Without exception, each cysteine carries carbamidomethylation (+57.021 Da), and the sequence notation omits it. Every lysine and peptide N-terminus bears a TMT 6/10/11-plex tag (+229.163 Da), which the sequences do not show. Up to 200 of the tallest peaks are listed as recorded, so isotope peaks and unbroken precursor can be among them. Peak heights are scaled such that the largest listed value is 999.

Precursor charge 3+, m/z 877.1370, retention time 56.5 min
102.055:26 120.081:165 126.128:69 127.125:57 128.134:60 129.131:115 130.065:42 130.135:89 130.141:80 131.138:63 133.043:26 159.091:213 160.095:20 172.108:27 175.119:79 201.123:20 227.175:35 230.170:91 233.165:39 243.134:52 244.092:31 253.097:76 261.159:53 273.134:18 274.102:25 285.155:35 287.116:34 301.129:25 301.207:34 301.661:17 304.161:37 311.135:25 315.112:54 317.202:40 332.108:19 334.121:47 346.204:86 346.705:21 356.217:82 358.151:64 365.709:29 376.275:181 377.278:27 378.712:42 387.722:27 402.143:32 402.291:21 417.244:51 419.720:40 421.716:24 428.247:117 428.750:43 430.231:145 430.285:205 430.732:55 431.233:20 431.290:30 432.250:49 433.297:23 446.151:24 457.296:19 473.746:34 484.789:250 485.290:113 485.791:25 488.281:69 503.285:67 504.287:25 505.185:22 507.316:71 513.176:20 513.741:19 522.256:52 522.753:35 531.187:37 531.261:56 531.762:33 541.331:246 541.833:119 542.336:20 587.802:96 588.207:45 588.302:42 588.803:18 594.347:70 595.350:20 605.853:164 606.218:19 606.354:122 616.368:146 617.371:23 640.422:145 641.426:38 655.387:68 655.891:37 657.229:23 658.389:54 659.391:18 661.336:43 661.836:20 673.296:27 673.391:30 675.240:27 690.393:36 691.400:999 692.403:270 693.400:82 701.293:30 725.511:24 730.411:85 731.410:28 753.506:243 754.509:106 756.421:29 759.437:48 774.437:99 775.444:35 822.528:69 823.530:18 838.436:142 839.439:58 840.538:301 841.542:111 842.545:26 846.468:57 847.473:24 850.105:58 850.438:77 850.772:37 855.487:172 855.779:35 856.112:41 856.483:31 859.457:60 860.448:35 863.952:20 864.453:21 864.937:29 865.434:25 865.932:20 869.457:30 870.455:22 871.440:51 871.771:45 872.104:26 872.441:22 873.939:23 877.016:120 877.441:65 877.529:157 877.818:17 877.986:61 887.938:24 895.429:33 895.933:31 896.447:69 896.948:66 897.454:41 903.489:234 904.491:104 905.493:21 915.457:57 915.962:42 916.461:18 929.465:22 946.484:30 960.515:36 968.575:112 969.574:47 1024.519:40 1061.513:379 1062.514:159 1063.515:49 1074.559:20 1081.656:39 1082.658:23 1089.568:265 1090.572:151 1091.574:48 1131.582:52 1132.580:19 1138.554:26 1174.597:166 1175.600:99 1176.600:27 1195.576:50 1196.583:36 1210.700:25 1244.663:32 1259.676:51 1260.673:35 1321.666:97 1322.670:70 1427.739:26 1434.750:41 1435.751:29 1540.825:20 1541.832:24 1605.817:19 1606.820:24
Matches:
- SIPLISPGCSEGIWGSTGLALER	confident, 99%
Modified residues: only the fixed ones
Theoretical neutral mass: 2628.3784 Da
Error: +4.1 ppm
Share of listed intensity explained: 30%
Bond coverage: 16 of 22
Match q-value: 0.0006
Observed mass: 2628.389 Da
Stretches of unproven order: P3-L4, P7-E11, G18-L19
Annotated peaks: E immonium at 102.055, tag reporter at 126.128, tag reporter at 127.125, tag reporter at 128.134, tag reporter at 129.131, tag reporter at 130.135, tag reporter at 130.141, tag reporter at 131.138, C(cam) immonium at 133.043, W immonium at 159.091, W immonium+i at 160.095, y1 at 175.119, tag ion at 230.170, int SEG at 274.102, y2 at 304.161, int PGC at 315.112, b1 at 317.202, int SPGC at 402.143, a2 at 402.291, y3 at 417.244, b2 at 430.285, b2+i at 431.290, y4 at 488.281, int PGCSE at 531.187, int PGCSEG at 588.207, b4 at 640.422, b4+i at 641.426, y6 at 658.389, y6+i at 659.391, a5 at 725.511, b5 at 753.506, b5+i at 754.509, y7 at 759.437, b6-H2O at 822.528, b6-H2O+i at 823.530, b6 at 840.538, b6+i at 841.542, b6+2i at 842.545, y8 at 846.468, y8+i at 847.473, y17^2 at 895.429, y17^2+i at 895.933, y9 at 903.489, y9+i at 904.491, y9+2i at 905.493, y10 at 1089.568, y10+i at 1090.572, y10+2i at 1091.574, y12 at 1259.676, y12+i at 1260.673, b12 at 1427.739, b13 at 1540.825, b13+i at 1541.832
Likely interfering peptide: AMALNESDIFLGNWM[Oxidation]PSMK, charge 3, m/z 877.12; its peaks: y1 at 376.275, b2 at 432.250, b3 at 503.285, y2 at 507.316, y3 at 594.347, b4 at 616.368, y4 at 691.400, b5 at 730.411, y5 at 838.436, b6 at 859.457, b7 at 946.484, y6 at 1024.519, b8 at 1061.513, y7 at 1138.554, b9 at 1174.597, y8 at 1195.576, b10 at 1321.666, b11 at 1434.750, b13 at 1605.817

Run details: The origin of the sample is Oceanidesulfovibrio marinus. Sample conditions: run type: fraction series; strain: CS1; material: cells. Digestion was done with trypsin. Fragment spectra were generated by HCD and measured on Q Exactive Plus.